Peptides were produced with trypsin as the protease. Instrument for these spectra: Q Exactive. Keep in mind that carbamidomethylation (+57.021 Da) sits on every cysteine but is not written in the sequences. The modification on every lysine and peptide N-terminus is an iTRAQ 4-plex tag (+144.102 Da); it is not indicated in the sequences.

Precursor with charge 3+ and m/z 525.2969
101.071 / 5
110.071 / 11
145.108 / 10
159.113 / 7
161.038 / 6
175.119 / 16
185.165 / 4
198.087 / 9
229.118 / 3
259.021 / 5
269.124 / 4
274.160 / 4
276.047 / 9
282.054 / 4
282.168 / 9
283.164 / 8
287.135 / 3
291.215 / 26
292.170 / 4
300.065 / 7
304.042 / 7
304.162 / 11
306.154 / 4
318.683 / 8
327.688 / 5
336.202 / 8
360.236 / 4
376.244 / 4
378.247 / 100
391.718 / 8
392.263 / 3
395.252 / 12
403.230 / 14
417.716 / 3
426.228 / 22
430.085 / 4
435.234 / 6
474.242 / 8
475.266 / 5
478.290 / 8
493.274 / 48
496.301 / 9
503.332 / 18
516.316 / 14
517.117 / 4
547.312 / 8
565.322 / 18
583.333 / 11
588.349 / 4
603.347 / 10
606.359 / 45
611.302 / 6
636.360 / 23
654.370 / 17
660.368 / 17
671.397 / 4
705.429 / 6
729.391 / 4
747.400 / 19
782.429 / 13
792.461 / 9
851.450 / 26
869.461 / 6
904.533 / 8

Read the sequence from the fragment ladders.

A precursor at m/z 525.2969 with charge 3+ means a neutral mass of 1572.869 Da.

Stepping through the y ions from the C-terminus, beginning from water plus a proton (19.018):
y1 291.215: +272.197 = K(+144.10)
y2 378.247: +87.032 = S
y3 493.274: +115.027 = D
y4 606.359: +113.085 = L/I
y5 705.429: +99.070 = V
y6 792.461: +87.032 = S
Remainder from the last y ion to MH+: 781.42 = a stretch that the mass alone does not identify

b series (read from the N-terminus; start 1.007, a proton):
b1 282.168: +281.161 = H with the terminal +144.10
b2 395.252: +113.084 = L/I
b3 496.301: +101.049 = T
b4 583.333: +87.032 = S
b5 654.370: +71.037 = A
b6 782.429: +128.059 = Q
b7 869.461: +87.032 = S

HLTSAQSVLDSK is the matched peptide, and its calculated mass is 1572.872 Da. These steps cannot tell L from I.

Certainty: 0.99
Peak assignments: 101.07 is Q immonium, 110.07 is H immonium, 145.11 is cleaved tag, 229.12 is int. LD, 269.12 is int. SAQ-H2O, 282.17 is b1, 283.16 is b4-H2O(2+), 287.14 is int. SAQ, 291.22 is y1, 292.17 is b4(2+), 318.68 is b5-H2O(2+), 327.69 is b5(2+), 360.24 is y2-H2O, 378.25 is y2, 391.72 is b6(2+), 395.25 is b2, 426.23 is b7-H2O(2+), 435.23 is b7(2+), 475.27 is y3-H2O, 478.29 is b3-H2O, 493.27 is y3, 496.30 is b3, 565.32 is b4-H2O, 583.33 is b4, 588.35 is y4-H2O, 606.36 is y4, 636.36 is b5-H2O, 654.37 is b5, 705.43 is y5, 782.43 is b6, 792.46 is y6, 851.45 is b7-H2O, 869.46 is b7